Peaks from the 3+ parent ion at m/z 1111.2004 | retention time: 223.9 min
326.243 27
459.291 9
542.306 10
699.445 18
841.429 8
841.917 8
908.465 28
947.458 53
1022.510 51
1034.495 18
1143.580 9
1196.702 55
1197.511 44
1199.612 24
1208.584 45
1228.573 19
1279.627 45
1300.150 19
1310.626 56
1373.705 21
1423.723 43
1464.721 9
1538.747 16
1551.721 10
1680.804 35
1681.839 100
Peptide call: RGEYDLNVSYLIDNQSGQAWNGNMFAQLK (very likely)
PTMs: none | Calculated mass: 3330.5728 Da | Intensity explained: 49% | Bonds covered: 12 of 28 | Source protein: Membrane protein insertase YidC (yidC, P0A140) | Position in protein: 190-218 | Measured neutral mass: 3330.579 Da | Order not fixed by the main ion series: R1-V8, Y10-L11, N14-Q15, G17-Q18, G22-F25, A26-K29
Peaks accounted for:
- b11, 1310.626
- b8, 947.458
- y9, 1022.510
- y11, 1279.627
- y10, 1208.584
- b12, 1423.723
- y8, 908.465
- b9, 1034.495
- b13, 1538.747
- y14, 1551.721
- y4, 459.291
- y13, 1464.721

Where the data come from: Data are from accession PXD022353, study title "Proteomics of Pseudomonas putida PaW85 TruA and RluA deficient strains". The sample under study is from Pseudomonas putida KT2440. The sample: strain: PaW85 (KT2440 isogenic); material: whole cells; genotype: truA deletion; medium: M9 glucose + casamino acids; time: mid-log phase. enzyme=trypsin. Instrument | LTQ Orbitrap XL.